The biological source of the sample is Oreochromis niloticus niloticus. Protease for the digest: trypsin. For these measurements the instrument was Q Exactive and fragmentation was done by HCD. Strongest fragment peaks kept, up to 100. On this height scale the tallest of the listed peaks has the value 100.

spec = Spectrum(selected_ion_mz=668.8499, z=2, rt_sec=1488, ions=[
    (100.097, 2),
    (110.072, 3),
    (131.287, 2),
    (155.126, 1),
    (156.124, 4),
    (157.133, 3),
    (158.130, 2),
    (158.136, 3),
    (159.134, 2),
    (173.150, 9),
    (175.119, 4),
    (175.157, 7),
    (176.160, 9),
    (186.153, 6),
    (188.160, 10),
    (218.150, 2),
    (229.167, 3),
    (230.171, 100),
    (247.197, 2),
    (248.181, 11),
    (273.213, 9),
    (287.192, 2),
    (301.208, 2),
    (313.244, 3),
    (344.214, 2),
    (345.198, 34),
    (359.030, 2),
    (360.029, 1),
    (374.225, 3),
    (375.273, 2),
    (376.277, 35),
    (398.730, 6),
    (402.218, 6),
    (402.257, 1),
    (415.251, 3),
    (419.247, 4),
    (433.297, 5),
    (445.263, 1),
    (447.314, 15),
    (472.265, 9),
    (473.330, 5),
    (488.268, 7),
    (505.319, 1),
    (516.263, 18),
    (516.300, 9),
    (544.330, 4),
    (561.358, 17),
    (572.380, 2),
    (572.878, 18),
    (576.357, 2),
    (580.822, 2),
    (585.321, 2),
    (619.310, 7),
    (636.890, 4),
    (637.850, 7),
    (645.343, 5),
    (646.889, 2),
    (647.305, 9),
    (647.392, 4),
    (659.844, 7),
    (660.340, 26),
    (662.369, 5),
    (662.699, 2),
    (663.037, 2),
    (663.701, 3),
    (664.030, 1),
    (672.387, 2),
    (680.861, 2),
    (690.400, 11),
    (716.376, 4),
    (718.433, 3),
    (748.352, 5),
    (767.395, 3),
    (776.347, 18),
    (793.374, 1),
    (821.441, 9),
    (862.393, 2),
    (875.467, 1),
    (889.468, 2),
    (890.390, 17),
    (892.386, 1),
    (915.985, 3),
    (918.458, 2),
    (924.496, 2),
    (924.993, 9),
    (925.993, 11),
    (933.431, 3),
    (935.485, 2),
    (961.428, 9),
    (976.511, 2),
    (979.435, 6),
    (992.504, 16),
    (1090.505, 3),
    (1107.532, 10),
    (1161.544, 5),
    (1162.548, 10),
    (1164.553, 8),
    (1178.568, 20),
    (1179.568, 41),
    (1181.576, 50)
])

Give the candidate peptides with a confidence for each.
[+229.1629]-DGNMENAK[+229.1629], firm, 99%

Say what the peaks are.
230.17: cleaved tag, 345.20: b1, 374.23: a2, 376.28: y1, 402.22: b2, 447.31: y2, 488.27: a3, 516.26: b3, 544.33: y3-17, 561.36: y3, 619.31: a4, 647.31: b4, 659.84: p-18(2+), 660.34: p-17(2+), 672.39: y4-18, 690.40: y4, 748.35: a5, 776.35: b5, 821.44: y5, 862.39: a6, 890.39: b6, 918.46: y6-17, 933.43: a7, 935.49: y6, 961.43: b7, 992.50: y7

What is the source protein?
Syntaxin binding protein 3 (STXBP3, I3JNS7), residues 193 to 200.

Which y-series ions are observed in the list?
y1, y2, y3, y4, y5, y6 and y7.

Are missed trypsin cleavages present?
None.

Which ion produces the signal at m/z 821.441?
Ion y5 is the peak at m/z 821.441: the last 5 residues (MENAK), charge 1+.